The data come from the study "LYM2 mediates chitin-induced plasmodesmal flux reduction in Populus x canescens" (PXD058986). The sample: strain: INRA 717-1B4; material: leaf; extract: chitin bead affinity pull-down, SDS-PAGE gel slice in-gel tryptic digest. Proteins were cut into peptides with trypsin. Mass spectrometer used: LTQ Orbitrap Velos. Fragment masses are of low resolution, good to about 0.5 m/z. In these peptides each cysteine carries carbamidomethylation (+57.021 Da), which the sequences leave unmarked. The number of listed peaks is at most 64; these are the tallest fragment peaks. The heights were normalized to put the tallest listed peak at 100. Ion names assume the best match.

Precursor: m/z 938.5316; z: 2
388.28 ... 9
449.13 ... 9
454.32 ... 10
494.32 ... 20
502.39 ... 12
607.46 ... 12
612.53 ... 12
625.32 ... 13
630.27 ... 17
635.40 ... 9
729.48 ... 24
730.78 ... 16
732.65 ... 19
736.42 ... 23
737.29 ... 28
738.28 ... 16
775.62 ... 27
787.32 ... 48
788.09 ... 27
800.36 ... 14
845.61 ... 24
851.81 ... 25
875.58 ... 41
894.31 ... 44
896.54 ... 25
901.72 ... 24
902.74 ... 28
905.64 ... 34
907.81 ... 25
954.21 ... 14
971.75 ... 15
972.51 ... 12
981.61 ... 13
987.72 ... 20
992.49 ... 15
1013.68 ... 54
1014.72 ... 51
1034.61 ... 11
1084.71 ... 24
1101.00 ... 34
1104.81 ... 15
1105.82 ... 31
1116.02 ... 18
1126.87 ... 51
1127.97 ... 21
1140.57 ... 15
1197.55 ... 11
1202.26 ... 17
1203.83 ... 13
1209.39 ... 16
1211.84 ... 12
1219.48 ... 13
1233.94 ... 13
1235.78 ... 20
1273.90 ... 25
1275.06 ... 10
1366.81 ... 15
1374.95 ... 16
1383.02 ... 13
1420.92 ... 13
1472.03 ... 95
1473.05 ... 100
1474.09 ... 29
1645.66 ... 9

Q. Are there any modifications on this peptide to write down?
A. The answer is no.

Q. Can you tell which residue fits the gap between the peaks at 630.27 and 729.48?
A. Observed difference: 99.21. Matching residue: valine (V). Residue mass: 99.07.

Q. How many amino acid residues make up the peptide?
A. Length: 17 residues.

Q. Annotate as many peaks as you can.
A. 630.27 is y5, 729.48 is y6, 1013.68 is y9, 1126.87 is y10, 1273.90 is y11, 1472.03 is y13, 787.32 is y14^2+, 612.53 is y5-H2O, 732.65 is b7-H2O, 845.61 is b8-H2O, 502.39 is b5 or y4, 1374.95 is y12 or b13, 1127.97 is y10 iso1, 1275.06 is y11 iso1, 1473.05 is y13 iso1

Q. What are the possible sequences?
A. FGVTPTFLVNAVQLEIK [99%]

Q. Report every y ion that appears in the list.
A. y5, y6, y9, y10, y11, y13 and y14.

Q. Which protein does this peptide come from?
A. Uncharacterized protein (POPTR_006G038400v4, A0ACC0SS37, Populus trichocarpa), residues 1055 to 1071; it is shared, with other genes numbering 2.

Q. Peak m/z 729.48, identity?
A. m/z 729.48 is labelled y6, which refers to the last 6 residues (VQLEIK), charge 1+.